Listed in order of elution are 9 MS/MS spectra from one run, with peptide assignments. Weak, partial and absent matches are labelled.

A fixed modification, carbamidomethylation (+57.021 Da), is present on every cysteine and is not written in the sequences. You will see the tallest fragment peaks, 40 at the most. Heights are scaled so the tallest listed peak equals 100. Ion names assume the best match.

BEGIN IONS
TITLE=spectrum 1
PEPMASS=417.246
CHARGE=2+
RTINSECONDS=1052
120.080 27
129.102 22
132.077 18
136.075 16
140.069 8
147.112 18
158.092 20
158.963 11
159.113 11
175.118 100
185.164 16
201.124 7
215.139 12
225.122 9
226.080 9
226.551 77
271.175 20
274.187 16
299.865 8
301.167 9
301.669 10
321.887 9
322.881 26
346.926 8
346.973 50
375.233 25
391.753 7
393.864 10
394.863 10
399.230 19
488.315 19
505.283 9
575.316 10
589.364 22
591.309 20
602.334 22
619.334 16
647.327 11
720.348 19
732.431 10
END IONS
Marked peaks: none
Candidate: no confident match

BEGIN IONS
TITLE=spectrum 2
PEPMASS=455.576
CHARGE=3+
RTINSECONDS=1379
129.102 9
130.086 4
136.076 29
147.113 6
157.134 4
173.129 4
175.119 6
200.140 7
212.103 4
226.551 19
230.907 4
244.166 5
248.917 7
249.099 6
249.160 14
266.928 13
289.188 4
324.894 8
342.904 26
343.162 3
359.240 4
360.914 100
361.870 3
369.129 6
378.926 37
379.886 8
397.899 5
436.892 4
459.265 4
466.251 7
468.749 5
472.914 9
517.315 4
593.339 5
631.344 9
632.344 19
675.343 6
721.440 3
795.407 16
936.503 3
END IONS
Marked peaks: y1 +R = 175.119 | y5 = 593.339 | y6 +K = 721.440 | a2 = 157.134 | Imm-Y = 136.076
Candidate: LATNDEKLYAAR
Confidence in the match: uncertain, 50%
Alternative assignments: none

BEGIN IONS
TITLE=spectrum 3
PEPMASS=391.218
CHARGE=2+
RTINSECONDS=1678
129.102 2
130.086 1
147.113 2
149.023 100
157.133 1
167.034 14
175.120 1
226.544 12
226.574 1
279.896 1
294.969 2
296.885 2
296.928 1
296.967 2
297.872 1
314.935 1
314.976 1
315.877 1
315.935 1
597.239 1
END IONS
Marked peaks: none
Candidate: none found

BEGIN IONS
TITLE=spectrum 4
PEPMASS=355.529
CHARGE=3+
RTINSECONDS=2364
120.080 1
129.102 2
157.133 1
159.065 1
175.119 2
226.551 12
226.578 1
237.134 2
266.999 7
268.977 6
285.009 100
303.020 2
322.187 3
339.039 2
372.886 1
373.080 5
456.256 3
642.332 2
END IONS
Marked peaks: y1 +R = 175.119 | y2 +F = 322.187 | Imm-F = 120.080
Candidate: TKLGLDDFR
Confidence in the match: uncertain, 40%
Alternative assignments: none

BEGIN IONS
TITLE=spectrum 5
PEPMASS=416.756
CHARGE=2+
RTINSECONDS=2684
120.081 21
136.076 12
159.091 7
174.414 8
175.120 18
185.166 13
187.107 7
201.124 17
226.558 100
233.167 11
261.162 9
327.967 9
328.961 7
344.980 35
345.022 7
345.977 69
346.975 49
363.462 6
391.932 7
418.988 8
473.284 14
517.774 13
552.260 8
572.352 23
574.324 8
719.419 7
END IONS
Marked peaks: y1 +R = 175.120 | y4 +LQG = 473.284 | y5 +V = 572.352 | y6 +F = 719.419 | b2 +IF = 261.162 | a2 = 233.167 | Imm-F = 120.081
Candidate: IFVLQGR
Confidence in the match: favoured, 80%
Alternative assignments: none

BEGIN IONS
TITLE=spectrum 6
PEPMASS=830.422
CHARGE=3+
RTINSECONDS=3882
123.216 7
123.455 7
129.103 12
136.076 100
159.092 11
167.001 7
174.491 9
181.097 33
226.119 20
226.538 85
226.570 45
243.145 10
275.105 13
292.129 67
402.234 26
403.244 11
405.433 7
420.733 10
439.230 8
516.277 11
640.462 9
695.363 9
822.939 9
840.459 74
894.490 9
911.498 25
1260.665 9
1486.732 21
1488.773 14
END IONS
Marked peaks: none
Candidate: no reliable match

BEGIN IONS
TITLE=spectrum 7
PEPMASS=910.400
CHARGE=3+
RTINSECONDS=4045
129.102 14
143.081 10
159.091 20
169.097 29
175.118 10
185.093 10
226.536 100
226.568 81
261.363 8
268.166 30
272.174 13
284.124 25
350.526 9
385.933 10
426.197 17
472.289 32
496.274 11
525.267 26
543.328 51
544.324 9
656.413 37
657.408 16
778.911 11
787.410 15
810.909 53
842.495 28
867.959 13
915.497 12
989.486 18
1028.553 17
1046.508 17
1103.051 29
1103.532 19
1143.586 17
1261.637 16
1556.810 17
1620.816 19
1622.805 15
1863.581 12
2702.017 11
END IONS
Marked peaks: none
Candidate: none found

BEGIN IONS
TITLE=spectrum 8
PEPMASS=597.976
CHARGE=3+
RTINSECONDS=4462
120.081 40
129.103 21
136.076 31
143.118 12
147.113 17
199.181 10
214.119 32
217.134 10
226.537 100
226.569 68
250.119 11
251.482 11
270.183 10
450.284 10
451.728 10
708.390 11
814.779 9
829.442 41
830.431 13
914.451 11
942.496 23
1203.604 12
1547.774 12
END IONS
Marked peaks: none
Candidate: none found

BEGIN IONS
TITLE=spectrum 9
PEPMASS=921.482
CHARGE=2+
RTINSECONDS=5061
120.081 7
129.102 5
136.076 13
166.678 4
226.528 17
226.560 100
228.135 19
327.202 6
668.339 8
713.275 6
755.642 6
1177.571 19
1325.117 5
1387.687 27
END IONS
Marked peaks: y10 = 1177.571 | y12 +PI = 1387.687 | b2 +LN = 228.135 | b3 +V = 327.202 | Imm-F = 120.081
Candidate: LNVQPIPGVEEVNMFR
Confidence in the match: probable, 90%
Alternative assignments: none
PTMs: none
Chemical formula: C82H132N22O24S
Order not fixed by the main ion series: L1-N2, P5-I6, P7-R16

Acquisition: Sample organism: Fomitopsis pinicola. Protease: trypsin. Instrument: Orbitrap Exploris 480.